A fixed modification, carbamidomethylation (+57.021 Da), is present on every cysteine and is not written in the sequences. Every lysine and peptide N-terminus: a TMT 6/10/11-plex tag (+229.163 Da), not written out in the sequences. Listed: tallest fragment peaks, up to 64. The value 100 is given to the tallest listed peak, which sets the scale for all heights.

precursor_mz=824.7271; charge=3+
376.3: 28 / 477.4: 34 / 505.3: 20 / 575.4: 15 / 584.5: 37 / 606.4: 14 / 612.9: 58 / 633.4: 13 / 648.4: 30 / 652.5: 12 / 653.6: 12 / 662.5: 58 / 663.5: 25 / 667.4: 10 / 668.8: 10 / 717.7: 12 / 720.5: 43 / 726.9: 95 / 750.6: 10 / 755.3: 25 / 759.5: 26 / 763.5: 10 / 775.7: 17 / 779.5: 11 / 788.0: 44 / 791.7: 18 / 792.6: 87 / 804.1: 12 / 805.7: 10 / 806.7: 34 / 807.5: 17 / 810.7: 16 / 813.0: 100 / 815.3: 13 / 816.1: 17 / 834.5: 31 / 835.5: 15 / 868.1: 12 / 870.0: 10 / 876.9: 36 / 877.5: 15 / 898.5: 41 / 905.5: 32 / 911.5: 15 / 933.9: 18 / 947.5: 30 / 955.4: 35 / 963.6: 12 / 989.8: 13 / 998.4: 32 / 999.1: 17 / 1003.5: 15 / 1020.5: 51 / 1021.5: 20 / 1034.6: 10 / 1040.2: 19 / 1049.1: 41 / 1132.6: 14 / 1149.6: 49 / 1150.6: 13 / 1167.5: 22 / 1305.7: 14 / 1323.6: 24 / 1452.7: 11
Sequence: NSDSQSVSSNTDADTTQEK [98%]
Chemical formula: C92[13C]8H164N26[15N]2O44
Monoisotopic mass: 2471.1665 Da
Precursor mass error: -2.9 ppm
Explained intensity: 20%
Bonds covered: 8 of 18
Taxon: Homo sapiens
Neutral mass: 2471.159 Da
Order not shown by the fragments: N1-S6, S9-T11, D12-T15
Fragment assignments: 376.3 [y1]; 505.3 [y2]; 633.4 [y3]; 667.4 [y10-H2O^2]; 668.8 [b11^2]; 763.5 [y12^2]; 813.0 [y13^2]; 870.0 [b15^2]; 911.5 [b16-H2O^2 or y15-H2O^2]; 947.5 [b7]; 1003.5 [y7-H2O]; 1034.6 [b8]; 1040.2 [b18-H2O^2]; 1049.1 [b18^2]

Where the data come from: The sample comes from Homo sapiens. Digested with trypsin. Instrument: Orbitrap Fusion Lumos; fragmentation: CID. The fragment scans are low resolution (about ±0.5 m/z).